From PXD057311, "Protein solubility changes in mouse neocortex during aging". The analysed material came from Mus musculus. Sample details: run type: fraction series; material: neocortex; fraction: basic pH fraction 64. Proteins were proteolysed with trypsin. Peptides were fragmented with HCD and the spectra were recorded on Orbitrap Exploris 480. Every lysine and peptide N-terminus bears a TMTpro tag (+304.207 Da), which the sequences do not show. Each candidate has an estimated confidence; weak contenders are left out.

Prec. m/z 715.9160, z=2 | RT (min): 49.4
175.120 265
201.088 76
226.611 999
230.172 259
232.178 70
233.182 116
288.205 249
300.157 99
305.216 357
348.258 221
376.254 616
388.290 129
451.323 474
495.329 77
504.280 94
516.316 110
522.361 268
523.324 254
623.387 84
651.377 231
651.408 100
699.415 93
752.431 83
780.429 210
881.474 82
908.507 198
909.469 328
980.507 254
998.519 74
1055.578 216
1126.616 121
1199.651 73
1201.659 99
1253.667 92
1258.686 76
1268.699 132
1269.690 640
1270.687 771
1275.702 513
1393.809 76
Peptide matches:
  AFQEEAK [near certain]
Modified residues: only the fixed ones; Elemental formula: C52[13C]14H105N11[15N]4O19; Monoisotopic mass: 1429.8062 Da; Mass error: +7.8 ppm; Matched intensity: 44%; Cleavages seen: 6 of 6
Labelled peaks:
| m/z | ion |
|---|---|
| 305.216 | intact tag |
| 348.258 | a1 |
| 376.254 | b1 |
| 451.323 | y1 |
| 495.329 | a2 |
| 522.361 | y2 |
| 523.324 | b2 |
| 623.387 | a3 |
| 651.377 | b3 |
| 651.408 | y3 |
| 752.431 | a4 |
| 780.429 | b4 |
| 881.474 | a5 |
| 908.507 | y5 |
| 909.469 | b5 |
| 980.507 | b6 |
| 1055.578 | y6 |